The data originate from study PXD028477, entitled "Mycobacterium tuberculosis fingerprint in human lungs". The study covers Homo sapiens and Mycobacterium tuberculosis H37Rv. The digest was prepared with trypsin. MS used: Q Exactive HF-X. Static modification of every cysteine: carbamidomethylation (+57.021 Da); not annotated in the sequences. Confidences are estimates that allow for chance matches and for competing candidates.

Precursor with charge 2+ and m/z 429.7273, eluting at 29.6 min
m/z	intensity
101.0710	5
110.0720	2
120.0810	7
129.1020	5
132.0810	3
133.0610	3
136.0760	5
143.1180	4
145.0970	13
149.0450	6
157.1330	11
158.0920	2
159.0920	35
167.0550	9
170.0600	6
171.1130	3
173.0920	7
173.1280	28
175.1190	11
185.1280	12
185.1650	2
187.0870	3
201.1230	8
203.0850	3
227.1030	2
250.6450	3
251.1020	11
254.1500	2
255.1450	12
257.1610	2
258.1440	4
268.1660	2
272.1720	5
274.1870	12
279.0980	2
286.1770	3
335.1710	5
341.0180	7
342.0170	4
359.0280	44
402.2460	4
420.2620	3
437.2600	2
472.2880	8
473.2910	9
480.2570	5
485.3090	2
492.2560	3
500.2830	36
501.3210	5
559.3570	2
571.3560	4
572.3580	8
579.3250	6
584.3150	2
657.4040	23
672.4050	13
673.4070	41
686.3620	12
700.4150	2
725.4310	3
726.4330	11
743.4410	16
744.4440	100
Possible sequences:
#1 TAWPEVR | 0.85
Mods: none | Elemental formula: C39H59N11O11 | Precursor mass error: +0.6 ppm | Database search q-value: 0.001 | Taxon: Mycobacterium tuberculosis | Precursor neutral mass: 857.440 Da | Specificity: one end was not made by the enzyme | Stretches of unproven order: T1-A2, P4-E5
Assignments:
101.0710	5	unknown
110.0720	2	unknown
120.0810	7	unknown
129.1020	5	unknown
132.0810	3	unknown
133.0610	3	unknown
136.0760	5	unknown
143.1180	4	unknown
145.0970	13	a(2)
149.0450	6	unknown
157.1330	11	unknown
158.0920	2	y(1)-NH3
159.0920	35	Imm-W
167.0550	9	unknown
170.0600	6	unknown
171.1130	3	unknown
173.0920	7	b(2)
173.1280	28	unknown
175.1190	11	y(1)
185.1280	12	unknown
185.1650	2	unknown
187.0870	3	unknown
201.1230	8	unknown
203.0850	3	unknown
227.1030	2	unknown
250.6450	3	y(4)(2+)
251.1020	11	unknown
254.1500	2	unknown
255.1450	12	unknown
257.1610	2	y(2)-NH3
258.1440	4	unknown
268.1660	2	unknown
272.1720	5	unknown
274.1870	12	y(2)
279.0980	2	unknown
286.1770	3	unknown
335.1710	5	y(5)-NH3(2+)
341.0180	7	unknown
342.0170	4	unknown
359.0280	44	unknown
402.2460	4	unknown
420.2620	3	unknown
437.2600	2	unknown
472.2880	8	unknown
473.2910	9	unknown
480.2570	5	unknown
485.3090	2	unknown
492.2560	3	unknown
500.2830	36	y(4)
501.3210	5	unknown
559.3570	2	unknown
571.3560	4	unknown
572.3580	8	unknown
579.3250	6	unknown
584.3150	2	unknown
657.4040	23	unknown
672.4050	13	unknown
673.4070	41	unknown
686.3620	12	y(5)
700.4150	2	unknown
725.4310	3	unknown
726.4330	11	unknown
743.4410	16	unknown
744.4440	100	unknown